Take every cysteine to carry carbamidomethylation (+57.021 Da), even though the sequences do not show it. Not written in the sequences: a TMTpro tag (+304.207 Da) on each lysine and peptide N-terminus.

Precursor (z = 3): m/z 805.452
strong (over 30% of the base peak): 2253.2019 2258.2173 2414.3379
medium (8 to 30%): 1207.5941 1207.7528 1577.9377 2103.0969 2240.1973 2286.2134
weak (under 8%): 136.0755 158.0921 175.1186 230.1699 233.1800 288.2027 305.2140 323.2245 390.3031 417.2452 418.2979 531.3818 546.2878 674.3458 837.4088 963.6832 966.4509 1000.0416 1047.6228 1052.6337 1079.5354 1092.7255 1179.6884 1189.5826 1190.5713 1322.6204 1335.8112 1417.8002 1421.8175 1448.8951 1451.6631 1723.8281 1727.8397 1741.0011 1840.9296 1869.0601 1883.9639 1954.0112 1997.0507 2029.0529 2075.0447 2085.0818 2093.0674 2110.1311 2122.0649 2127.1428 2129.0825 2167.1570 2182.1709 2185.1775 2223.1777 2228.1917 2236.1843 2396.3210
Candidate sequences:
1. LIKEDQLEYQEELR | 99%
Molecular formula: C95[13C]14H178N22[15N]4O34
Protein match: Dedicator of cytokinesis 10 (Dock10, A0ABK0KZN9)
Protein positions: 2133-2146
Protein's organism: Rattus norvegicus
Precursor neutral mass: 2413.334 Da
Order not shown by the fragments: none
Fragment annotation:
* 136.08 = immonium Y
* 158.09 = y1-NH3
* 175.12 = y1
* 288.20 = y2
* 305.21 = whole tag
* 390.30 = a1
* 417.25 = y3
* 418.30 = b1
* 531.38 = b2
* 546.29 = y4
* 674.35 = y5
* 837.41 = y6
* 963.68 = b3
* 966.45 = y7
* 1079.54 = y8
* 1092.73 = b4
* 1189.58 = y9-H2O
* 1190.57 = y9-NH3
* 1207.59 = y9
* 1207.75 = b5
* 1322.62 = y10
* 1335.81 = b6
* 1448.90 = b7
* 1451.66 = y11
* 1577.94 = b8
* 1741.00 = b9
* 1869.06 = b10
* 1883.96 = y12
* 1997.05 = y13
* 2110.13 = b12-NH3
* 2127.14 = b12
* 2414.34 = p

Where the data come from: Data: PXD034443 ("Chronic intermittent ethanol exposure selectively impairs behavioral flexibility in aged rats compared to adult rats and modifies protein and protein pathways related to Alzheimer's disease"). The origin of the sample is Rattus norvegicus. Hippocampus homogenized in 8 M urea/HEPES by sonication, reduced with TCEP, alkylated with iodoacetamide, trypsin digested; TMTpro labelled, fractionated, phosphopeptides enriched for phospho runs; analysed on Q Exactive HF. The sample: material: hippocampus; time: young adult (8 weeks old at start); tmt mix: ethanol gavage and water gavage rats; fraction: 24. Cleaved with trypsin. Measurements were performed with Q Exactive HF as the instrument.